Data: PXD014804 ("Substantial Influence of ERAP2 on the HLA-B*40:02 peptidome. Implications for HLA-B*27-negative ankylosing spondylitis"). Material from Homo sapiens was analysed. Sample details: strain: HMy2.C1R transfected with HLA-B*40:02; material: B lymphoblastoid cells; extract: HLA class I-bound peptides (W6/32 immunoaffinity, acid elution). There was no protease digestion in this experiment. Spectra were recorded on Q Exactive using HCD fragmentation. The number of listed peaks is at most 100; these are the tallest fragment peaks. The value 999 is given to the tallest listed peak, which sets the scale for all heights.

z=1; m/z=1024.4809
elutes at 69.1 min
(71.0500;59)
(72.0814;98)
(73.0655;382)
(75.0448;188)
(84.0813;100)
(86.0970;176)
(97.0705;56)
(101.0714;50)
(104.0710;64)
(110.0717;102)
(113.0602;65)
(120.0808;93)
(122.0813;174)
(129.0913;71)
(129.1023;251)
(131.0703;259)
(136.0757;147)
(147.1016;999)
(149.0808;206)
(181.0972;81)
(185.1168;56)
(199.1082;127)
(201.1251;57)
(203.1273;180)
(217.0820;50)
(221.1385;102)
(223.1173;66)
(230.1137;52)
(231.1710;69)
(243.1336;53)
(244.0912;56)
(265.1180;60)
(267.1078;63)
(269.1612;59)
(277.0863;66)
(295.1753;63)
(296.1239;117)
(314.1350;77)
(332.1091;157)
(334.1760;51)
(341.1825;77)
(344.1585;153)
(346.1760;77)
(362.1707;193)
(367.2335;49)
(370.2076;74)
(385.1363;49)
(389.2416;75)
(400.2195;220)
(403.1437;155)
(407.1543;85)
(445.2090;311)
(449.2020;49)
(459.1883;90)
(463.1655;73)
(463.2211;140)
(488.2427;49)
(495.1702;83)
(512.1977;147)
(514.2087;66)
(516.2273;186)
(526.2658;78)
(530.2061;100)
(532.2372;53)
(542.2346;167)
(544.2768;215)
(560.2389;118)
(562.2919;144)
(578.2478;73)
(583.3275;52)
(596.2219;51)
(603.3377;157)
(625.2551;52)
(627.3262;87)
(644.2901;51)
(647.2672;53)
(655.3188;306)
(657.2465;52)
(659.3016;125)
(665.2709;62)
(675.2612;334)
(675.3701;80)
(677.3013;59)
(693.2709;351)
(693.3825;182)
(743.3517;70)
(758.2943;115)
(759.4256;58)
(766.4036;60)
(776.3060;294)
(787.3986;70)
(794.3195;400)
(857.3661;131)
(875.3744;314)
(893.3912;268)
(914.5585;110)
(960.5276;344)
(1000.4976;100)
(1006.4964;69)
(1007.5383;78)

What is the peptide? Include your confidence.
  SEDPTYTVL	99%

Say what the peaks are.
72.0814 = imm. V; 86.0970 = imm. L/I; 136.0757 = imm. Y; 217.0820 = b2+; 231.1710 = y2+; 296.1239 = int DPT-H2O; 314.1350 = int DPT; 332.1091 = b3+; 344.1585 = int PTY-H2O; 362.1707 = int PTY; 463.2211 = int PTYT; 512.1977 = b5-H2O+; 530.2061 = b5+; 562.2919 = int PTYTV; 675.2612 = b6-H2O+; 675.3701 = y6-H2O+; 693.2709 = b6+; 693.3825 = y6+; 776.3060 = b7-H2O+; 794.3195 = b7+; 875.3744 = b8-H2O+; 893.3912 = b8+

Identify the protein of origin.
Protein FAM43A (FAM43A, Q8N2R8), residues 65 to 73.

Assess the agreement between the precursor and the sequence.
Theoretical m/z = 1024.4833, thus error = -2.4 ppm.